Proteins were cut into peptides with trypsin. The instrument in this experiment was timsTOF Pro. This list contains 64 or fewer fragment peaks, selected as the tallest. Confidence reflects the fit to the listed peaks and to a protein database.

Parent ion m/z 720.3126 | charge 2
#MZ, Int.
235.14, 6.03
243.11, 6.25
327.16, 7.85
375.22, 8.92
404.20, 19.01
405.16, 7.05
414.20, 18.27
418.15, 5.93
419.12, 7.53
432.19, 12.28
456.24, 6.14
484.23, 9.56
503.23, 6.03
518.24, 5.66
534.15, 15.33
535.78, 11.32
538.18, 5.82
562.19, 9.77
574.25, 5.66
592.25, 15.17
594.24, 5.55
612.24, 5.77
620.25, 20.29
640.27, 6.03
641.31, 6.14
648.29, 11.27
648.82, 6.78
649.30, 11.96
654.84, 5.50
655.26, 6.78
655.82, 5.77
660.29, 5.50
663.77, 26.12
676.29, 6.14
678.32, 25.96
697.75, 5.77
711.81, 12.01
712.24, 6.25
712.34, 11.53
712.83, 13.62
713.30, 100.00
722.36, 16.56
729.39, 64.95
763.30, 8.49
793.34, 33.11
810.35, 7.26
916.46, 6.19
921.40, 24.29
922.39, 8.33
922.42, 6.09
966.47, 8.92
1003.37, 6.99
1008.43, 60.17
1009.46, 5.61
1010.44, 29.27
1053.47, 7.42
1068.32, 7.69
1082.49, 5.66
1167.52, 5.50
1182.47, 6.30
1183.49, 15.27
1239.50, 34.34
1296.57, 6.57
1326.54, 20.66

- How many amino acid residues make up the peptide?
  Its length is 12 residues.

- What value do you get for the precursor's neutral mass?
  The neutral mass is 1438.611 Da, from (m/z − 1.00728) × 2.

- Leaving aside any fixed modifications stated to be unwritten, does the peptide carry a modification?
  Yes: propionamide on C4 and propionamide on C8.

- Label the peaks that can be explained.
  y3 +DLK 375.22, y5 +C[Propionamide]E 678.32, y6 +D 793.34, y7 +Q 921.40, y8 +S 1008.43, y9 +C[Propionamide] 1182.47, y10 +G 1239.50, y10 2+ 620.25, y11 +S 1326.54, y11 2+ 663.77, b4 432.19, y5-H2O 660.29, y11-NH3 2+ 655.26, a4 404.20, p-NH3 2+ 711.81, internal DC[Propionamide]E 419.12, internal DC[Propionamide]ED 534.15

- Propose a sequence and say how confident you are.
  LSGC[Propionamide]SQDC[Propionamide]EDLK (0.99)

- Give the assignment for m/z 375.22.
  m/z 375.22 is y3: the last 3 residues (DLK), charge 1+.

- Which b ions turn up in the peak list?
  b4.